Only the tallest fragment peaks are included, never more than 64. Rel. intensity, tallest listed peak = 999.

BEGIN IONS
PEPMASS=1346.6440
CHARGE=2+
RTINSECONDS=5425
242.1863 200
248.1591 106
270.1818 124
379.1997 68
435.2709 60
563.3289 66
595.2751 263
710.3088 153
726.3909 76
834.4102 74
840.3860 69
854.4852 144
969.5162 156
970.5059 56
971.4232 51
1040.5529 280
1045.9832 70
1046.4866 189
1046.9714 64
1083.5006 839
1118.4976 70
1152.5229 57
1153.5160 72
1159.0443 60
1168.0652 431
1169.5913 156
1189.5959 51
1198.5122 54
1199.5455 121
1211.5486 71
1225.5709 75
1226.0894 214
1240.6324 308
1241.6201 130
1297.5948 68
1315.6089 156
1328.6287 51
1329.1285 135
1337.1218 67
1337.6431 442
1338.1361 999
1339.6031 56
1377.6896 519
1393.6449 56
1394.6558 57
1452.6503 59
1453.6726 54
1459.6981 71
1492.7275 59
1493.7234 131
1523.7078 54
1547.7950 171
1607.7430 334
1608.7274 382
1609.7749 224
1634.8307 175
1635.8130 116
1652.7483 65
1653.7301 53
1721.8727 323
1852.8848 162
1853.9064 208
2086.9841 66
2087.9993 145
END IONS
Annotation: 435.2709 y3 +FLR | 563.3289 y4 +Q | 726.3909 y5 +Y | 854.4852 y6 +K | 1040.5529 y8 +GE | 1169.5913 y9 +E | 1240.6324 y10 +A | 1377.6896 y11 +H | 1547.7950 y13 +GI | 1634.8307 y14 +S | 1721.8727 y15 +S | 1852.8848 y16 +M | 2086.9841 y18 +SF | 1168.0652 y20++ +FT | 1225.5709 y21++ +D | 840.3860 b7 | 971.4232 b8 +M | 1315.6089 b12 | 1452.6503 b13 +H | 1523.7078 b14 +A | 1652.7483 b15 +E | 1159.0443 y20-H2O++ | 1297.5948 b12-H2O | 1337.6431 prec-H2O++ | 1338.1361 prec-NH3++ | 2087.9993 y18 isotope
Best hit: NKDFTSFMSSGIHAEGEKYQFLR
Estimated confidence: high
PTMs: none; Elemental formula: C120H178N32O37S; Bond coverage: 15 of 22; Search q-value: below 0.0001; Protein: Profilin (NEMVEDRAFT_v1g246711, A7SQ65); Residues: 62-84; Taxon: Nematostella vectensis; Precursor neutral mass: 2691.273 Da

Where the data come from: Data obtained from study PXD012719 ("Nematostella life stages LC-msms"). Organism of origin: Nematostella vectensis. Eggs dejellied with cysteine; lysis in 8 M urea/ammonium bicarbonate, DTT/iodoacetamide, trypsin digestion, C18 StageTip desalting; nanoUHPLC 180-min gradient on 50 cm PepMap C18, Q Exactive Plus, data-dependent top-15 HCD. Proteolytic enzyme: trypsin. Fragmentation was done with HCD.